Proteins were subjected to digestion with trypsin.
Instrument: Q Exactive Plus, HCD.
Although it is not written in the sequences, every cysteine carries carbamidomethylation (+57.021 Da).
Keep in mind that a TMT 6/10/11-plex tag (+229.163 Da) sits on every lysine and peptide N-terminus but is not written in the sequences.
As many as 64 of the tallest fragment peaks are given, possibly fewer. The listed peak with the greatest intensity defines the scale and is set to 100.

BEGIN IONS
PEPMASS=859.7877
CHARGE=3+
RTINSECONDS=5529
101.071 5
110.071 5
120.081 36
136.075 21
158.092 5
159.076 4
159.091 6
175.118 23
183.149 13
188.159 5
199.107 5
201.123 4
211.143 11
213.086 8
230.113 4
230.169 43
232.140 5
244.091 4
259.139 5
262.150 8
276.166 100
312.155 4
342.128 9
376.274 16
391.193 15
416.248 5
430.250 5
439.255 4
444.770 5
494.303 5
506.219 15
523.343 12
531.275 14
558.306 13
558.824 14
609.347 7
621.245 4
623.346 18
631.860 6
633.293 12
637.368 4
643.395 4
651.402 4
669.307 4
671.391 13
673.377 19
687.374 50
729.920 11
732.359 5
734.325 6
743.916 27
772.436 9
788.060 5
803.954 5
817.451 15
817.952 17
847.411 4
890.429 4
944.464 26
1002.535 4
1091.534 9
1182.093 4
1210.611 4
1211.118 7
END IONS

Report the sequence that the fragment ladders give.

Precursor m/z = 859.7877, charge = 3+, neutral mass = 2576.341 Da.

Starting from water plus a proton (19.018), the y series reads from the C-terminus:
y1 175.118: +156.100 = R
y2 276.166: +101.048 = T
y3 391.193: +115.027 = D
y4 506.219: +115.026 = D
y5 621.245: +115.026 = D
y6 734.325: +113.080 = L/I
y7 847.411: +113.086 = L/I
y8 944.464: +97.053 = P
y9 1091.534: +147.070 = F
Mass difference, last y ion to MH+: 1485.81 = a stretch of undetermined residues

Start at 1.007 (a proton) and follow the b series from the N-terminus:
b1 416.248: +415.241 = W with the terminal +229.16
b2 531.275: +115.027 = D

Between the cleavages of b 531.275 and y 1091.534, by the precursor mass: 955.55 = a stretch of undetermined residues

Partial sequence: WD[955.55]FPLLDDDTR. Read L as L or I.

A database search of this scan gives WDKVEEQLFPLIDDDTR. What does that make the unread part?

The gap of 955.55 is K(tmt)VEEQL, calculated 955.554.
Whole peptide: calculated 2576.353 Da, measured 2576.341.

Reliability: firm
Identified fragments:
175.118: y1
276.166: y2
391.193: y3
506.219: y4
621.245: y5
734.325: y6
847.411: y7
944.464: y8
1091.534: y9
416.248: b1
531.275: b2
444.770: b3++
494.303: b4++
558.824: b5++
623.346: b6++
687.374: b7++
743.916: b8++
817.451: b9++
158.092: y1-NH3
259.139: y2-NH3
183.149: int(PL-CO)
211.143: int(PL)
439.255: int(PLID)
669.307: int(PLIDDD)
101.071: immonium Q
120.081: immonium F
159.091: immonium W
230.169: intact tag
817.952: b9++ iso1